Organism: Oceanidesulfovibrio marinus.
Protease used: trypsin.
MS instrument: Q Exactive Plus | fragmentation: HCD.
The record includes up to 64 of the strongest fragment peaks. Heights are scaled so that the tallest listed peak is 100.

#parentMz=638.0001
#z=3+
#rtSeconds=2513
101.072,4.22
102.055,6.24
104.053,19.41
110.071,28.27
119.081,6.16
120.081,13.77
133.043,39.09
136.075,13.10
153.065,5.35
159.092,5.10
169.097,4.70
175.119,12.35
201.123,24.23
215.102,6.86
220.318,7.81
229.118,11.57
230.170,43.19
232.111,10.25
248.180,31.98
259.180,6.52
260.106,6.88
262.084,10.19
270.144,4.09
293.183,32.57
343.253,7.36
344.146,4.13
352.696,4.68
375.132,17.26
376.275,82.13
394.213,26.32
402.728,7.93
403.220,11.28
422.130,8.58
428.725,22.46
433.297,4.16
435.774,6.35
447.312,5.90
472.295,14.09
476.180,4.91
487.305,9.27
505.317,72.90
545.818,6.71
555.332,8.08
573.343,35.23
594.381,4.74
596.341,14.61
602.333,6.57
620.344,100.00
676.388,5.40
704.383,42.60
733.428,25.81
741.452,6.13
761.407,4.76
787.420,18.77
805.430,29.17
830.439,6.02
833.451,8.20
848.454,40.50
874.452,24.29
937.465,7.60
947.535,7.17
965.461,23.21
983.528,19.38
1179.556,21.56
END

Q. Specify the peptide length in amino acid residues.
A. Peptide length = 12 residues.

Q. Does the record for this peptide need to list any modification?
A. Yes. On the peptide: a TMT 6/10/11-plex tag on the N-terminus, carbamidomethylation on C6 and a TMT 6/10/11-plex tag on K12.

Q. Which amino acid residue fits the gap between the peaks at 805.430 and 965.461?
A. Between the peaks lies a gap of 160.031, matching cysteine (C) with carbamidomethylation, for which the residue mass is 160.031.

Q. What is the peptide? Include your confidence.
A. {"[TMT6plex]-LETMTC[Carbamidomethyl]VDLDEK[TMT6plex]": 0.99}

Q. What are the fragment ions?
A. 102.055: Imm-E, 104.053: Imm-M, 133.043: Imm-C(cam), 201.123: internal DL-CO, 215.102: internal VD, 229.118: internal DL, 230.170: intact tag, 232.111: internal C[Carbamidomethyl]V-CO, 260.106: internal C[Carbamidomethyl]V, 262.084: internal TC[Carbamidomethyl], 343.253: b(1), 344.146: internal DLD, 375.132: internal C[Carbamidomethyl]VD, 376.275: y(1), 472.295: b(2), 476.180: internal TC[Carbamidomethyl]VD, 487.305: y(2)-H2O, 505.317: y(2), 555.332: b(3)-H2O, 573.343: b(3), 602.333: y(3)-H2O, 620.344: y(3), 676.388: a(4), 704.383: b(4), 733.428: y(4), 787.420: b(5)-H2O, 805.430: b(5), 830.439: y(5)-H2O, 848.454: y(5), 937.465: a(6), 965.461: b(6), 1179.556: b(8)

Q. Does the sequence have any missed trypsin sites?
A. Zero.

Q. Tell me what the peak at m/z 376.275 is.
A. What appears at m/z 376.275 is y(1), namely the last residue (K), charge 1+.

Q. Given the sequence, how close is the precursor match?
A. The calculated m/z is 637.9984, so the error is +2.6 ppm.